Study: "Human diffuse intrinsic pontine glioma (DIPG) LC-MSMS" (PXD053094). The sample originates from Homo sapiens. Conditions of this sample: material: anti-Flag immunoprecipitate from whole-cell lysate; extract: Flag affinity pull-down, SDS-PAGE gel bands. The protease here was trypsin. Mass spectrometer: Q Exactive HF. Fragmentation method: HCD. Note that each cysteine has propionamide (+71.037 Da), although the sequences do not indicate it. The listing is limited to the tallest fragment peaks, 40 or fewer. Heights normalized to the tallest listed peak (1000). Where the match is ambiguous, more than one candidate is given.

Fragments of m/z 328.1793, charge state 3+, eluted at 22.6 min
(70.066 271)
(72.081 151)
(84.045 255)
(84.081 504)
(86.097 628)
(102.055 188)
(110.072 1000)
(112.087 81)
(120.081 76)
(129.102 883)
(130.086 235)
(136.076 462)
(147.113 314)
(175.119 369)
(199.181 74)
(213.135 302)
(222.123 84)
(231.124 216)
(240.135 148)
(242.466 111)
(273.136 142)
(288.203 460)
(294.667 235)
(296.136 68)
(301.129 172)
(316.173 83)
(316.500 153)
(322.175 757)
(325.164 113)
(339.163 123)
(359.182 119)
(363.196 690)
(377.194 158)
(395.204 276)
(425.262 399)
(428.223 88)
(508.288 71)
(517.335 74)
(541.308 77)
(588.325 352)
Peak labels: 175.119 y1, 288.203 y2, 425.262 y3, 213.135 y3(2+), 588.325 y4, 294.667 y4(2+), 363.196 y5(2+), 242.466 y5(3+), 395.204 b3, 240.135 b2-18, 377.194 b3-18, 339.163 b5-18(2+), 102.055 a1, 322.175 prec-18(3+), 273.136 internal-HY-28, 301.129 internal-HY, 84.045 imm(E-18), 84.081 imm(K-17), 86.097 imm(L/I), 110.072 imm(H), 112.087 imm(R-17), 136.076 imm(Y)
Best candidate: EKHYHLR (prob. 99%)
Modifications: none
Cleavages seen: 5 of 6
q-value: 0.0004
Protein match: ATP-dependent RNA helicase DDX24 (DDX24, Q9GZR7)
Residues: 454-460
Measured neutral mass: 981.516 Da